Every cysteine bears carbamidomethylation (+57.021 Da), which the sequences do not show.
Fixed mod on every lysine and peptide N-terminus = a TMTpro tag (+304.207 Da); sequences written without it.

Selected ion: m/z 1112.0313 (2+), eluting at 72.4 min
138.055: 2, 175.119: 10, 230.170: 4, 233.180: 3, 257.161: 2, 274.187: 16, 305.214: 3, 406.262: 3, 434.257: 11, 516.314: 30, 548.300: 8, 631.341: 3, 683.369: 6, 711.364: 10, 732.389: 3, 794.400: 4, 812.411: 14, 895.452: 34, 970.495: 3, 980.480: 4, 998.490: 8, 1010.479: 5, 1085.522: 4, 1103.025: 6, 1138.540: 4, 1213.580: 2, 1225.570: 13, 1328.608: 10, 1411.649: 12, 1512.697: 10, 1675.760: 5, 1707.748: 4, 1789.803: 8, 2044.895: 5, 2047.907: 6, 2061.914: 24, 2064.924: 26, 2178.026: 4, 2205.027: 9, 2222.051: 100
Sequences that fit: {"ENYTWSQDYTDLEVR": 0.99}
Mods: only the fixed ones
Monoisotopic mass: 2222.0452 Da
Precursor mass error: +1.3 ppm
Backbone bonds with an ion: 13 of 14
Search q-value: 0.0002
Precursor neutral mass: 2222.048 Da
Order not fixed by the main ion series: L12-E13
Fragment assignments:
138.055: 2 n/a, 175.119: 10 y1, 230.170: 4 n/a, 233.180: 3 n/a, 257.161: 2 y2-NH3, 274.187: 16 y2, 305.214: 3 tag ion, 406.262: 3 a1, 434.257: 11 b1, 516.314: 30 y4, 548.300: 8 b2, 631.341: 3 y5, 683.369: 6 a3, 711.364: 10 b3, 732.389: 3 y6, 794.400: 4 b4-H2O, 812.411: 14 b4, 895.452: 34 y7, 970.495: 3 a5, 980.480: 4 b5-H2O, 998.490: 8 b5, 1010.479: 5 y8, 1085.522: 4 b6, 1103.025: 6 precursor-H2O^2+, 1138.540: 4 y9, 1213.580: 2 b7, 1225.570: 13 y10, 1328.608: 10 b8, 1411.649: 12 y11, 1512.697: 10 y12, 1675.760: 5 y13, 1707.748: 4 b11, 1789.803: 8 y14, 2044.895: 5 n/a, 2047.907: 6 n/a, 2061.914: 24 n/a, 2064.924: 26 n/a, 2178.026: 4 n/a, 2205.027: 9 n/a, 2222.051: 100 n/a

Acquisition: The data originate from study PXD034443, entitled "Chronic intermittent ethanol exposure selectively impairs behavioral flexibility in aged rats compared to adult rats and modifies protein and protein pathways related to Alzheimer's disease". Sample organism: Rattus norvegicus. The sample: material: hippocampus; time: aged (70 weeks old at start); tmt mix: ethanol gavage and water gavage rats; fraction: 12. The digesting enzyme was trypsin. Acquisition was done on Q Exactive HF.